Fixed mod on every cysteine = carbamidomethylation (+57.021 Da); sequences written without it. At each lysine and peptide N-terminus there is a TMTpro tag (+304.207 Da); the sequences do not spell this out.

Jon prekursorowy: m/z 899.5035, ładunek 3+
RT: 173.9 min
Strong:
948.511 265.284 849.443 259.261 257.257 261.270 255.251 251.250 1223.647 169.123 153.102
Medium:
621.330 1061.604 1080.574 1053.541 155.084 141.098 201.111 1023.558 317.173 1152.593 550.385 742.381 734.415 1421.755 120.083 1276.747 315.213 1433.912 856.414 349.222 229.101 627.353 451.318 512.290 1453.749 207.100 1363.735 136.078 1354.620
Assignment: AMNLDVLLTPMLGPALDLNAPGR (high)
PTMs: only the fixed ones | Calculated monoisotopic mass: 2695.4726 Da | Precursor mass error: +6.0 ppm | Bonds covered: 10 of 22 | Protein's organism: Cricetulus griseus | Observed mass: 2695.489 Da | Order not fixed by the main ion series: A1-N3, L8-T9, P10-L12, P14-L16, L18-R23
Identified fragments:
b3: 621.330
y6: 627.353
b4: 734.415
y7: 742.381
b5: 849.443
b6: 948.511
y10: 1023.558
b7: 1061.604
y11: 1080.574
y22-NH3^2: 1152.593
y14: 1421.755

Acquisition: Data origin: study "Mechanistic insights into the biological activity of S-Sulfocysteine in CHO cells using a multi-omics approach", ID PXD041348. Derived from Cricetulus griseus. Experimental condition: run type: fraction series; strain: CHO-K1 GS; material: cells; extract: tryptic peptides, high pH reversed-phase fraction; fraction: fraction 4. Protein cleavage by trypsin. The measurements were made on timsTOF Pro.